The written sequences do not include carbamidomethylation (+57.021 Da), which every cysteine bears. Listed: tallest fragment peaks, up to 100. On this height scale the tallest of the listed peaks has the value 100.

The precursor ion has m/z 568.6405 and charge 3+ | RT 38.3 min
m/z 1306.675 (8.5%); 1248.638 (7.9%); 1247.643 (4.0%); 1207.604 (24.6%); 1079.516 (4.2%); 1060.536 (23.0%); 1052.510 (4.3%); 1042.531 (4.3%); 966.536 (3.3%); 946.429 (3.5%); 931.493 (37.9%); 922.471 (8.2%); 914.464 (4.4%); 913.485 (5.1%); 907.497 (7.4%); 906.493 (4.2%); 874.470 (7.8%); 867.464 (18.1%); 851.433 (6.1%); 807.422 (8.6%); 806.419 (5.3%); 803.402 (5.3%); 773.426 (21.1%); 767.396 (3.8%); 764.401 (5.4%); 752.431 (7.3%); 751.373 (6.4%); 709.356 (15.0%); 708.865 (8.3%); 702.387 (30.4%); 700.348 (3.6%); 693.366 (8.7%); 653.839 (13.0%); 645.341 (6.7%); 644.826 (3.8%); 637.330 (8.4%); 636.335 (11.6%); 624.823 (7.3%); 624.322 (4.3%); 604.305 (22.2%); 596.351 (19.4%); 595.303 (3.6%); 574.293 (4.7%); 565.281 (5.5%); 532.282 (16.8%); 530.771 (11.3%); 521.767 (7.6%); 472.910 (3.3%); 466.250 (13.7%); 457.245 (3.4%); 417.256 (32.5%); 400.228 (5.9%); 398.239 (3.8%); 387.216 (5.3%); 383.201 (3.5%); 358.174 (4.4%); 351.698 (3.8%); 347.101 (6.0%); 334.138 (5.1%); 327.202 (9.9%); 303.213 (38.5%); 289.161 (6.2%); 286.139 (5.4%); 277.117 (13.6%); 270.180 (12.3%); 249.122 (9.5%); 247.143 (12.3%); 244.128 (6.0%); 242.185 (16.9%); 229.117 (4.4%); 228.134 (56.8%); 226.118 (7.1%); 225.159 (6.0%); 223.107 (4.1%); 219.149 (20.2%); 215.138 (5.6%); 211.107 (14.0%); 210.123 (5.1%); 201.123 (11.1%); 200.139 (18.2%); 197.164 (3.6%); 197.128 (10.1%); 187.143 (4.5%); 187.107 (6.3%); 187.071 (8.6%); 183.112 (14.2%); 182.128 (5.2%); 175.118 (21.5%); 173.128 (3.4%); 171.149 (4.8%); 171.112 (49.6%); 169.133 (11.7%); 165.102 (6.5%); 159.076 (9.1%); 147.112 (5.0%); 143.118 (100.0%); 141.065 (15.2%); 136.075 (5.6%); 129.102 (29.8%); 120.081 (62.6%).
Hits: {"AVVQVFEGTAGIDNRK": "99%"}
Calculated mass: 1702.9002 Da
Mass error: -0.3 ppm
Intensity explained: 68%
Protein: Vacuolar proton pump subunit B (PHATRDRAFT_24978, B7FQQ8)
Organism: Phaeodactylum tricornutum
Observed mass: 1702.900 Da
Order taken from the database: A1-V2, G11-I12
Peak labels: 143.118 is a2 | 120.081 is imm(F) | 228.134 is int. VQ | 171.112 is b2 | 303.213 is y2 | 931.493 is b9 | 417.256 is y3 | 702.387 is y6 | 129.102 is y1-H2O | 1207.604 is y11 | 1060.536 is y10 | 604.305 is y11(2+) | 219.149 is int. VF-CO | 200.139 is int. VQ-CO | 242.185 is a3 | 532.282 is y4 | 141.065 is int. GT-H2O | 709.356 is y13-NH3(2+) | 466.250 is y9(2+) | 277.117 is int. FE | 653.839 is y12(2+) | 270.180 is b3 | 247.143 is int. VF | 530.771 is y10(2+) | 201.123 is int. ID-CO | 327.202 is int. VVQ | 249.122 is int. FE-CO | 159.076 is int. GT | 187.071 is int. EG | 1306.675 is y12 | 708.865 is y13-H2O(2+) | 874.470 is y8 | 521.767 is y10-H2O(2+) | 400.228 is y3-NH3 | 286.139 is int. GID | 387.216 is y7(2+) | 334.138 is int. FEG | 147.112 is y1 | 229.117 is int. ID | 914.464 is b9-NH3 | 351.698 is y6(2+) | 767.396 is y14(2+) | 398.239 is b4 | 595.303 is y11-H2O(2+) | 457.245 is y9-H2O(2+)

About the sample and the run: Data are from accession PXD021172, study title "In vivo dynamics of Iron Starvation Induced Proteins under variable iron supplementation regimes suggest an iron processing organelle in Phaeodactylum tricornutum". The sample was sourced from Phaeodactylum tricornutum. Conditions of this sample: material: cells. enzyme=trypsin. MS/MS acquired on Q Exactive Plus.